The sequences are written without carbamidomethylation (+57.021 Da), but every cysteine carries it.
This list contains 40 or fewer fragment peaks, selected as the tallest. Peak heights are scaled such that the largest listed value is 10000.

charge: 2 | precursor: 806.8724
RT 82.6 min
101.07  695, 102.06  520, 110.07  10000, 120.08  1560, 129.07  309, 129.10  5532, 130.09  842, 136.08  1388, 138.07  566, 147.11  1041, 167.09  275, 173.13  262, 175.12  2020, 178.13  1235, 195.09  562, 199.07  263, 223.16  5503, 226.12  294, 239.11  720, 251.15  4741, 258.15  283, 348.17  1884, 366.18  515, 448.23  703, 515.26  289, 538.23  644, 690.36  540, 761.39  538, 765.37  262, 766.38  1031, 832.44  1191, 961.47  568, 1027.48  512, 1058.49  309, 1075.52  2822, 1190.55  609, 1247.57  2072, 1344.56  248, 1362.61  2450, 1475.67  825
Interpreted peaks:
| m/z | ion |
|---|---|
| 175.12 | y(1)+ +R |
| 448.23 | y(3)+ +CL |
| 690.36 | y(5)+ +LE |
| 761.39 | y(6)+ +A |
| 832.44 | y(7)+ +A |
| 961.47 | y(8)+ +E |
| 1075.52 | y(9)+ +N |
| 1190.55 | y(10)+ +N(deam) |
| 1247.57 | y(11)+ +G |
| 1362.61 | y(12)+ +D |
| 1475.67 | y(13)+ +L |
| 251.15 | b(2)+ +HL |
| 366.18 | b(3)+ +D |
| 538.23 | b(5)+ +GN(deam) |
| 1058.49 | y(9)-NH3+ |
| 1344.56 | y(12)-H2O+ |
| 348.17 | b(3)-H2O+ |
| 223.16 | a(2)+ |
| 102.06 | Imm-E |
| 110.07 | Imm-H |
Proposed sequence: HLDGN(deam)NEAALECLR
Conf.: 0.99
Runners-up: none found
Mods: deamidation on N5 | Protein match: Interferon-induced protein with tetratricopeptide repeats 3 (IFIT3, O14879) | Protein positions: 62-75

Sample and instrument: Organism(s): Homo sapiens. Sample details: material: peripheral blood mononuclear cells; treatment: inflammatory stimulation; extract: cytoplasmic protein fraction; method: Q Exactive, shotgun LC-MS/MS. Proteins were proteolysed with trypsin. Dissociation method: HCD.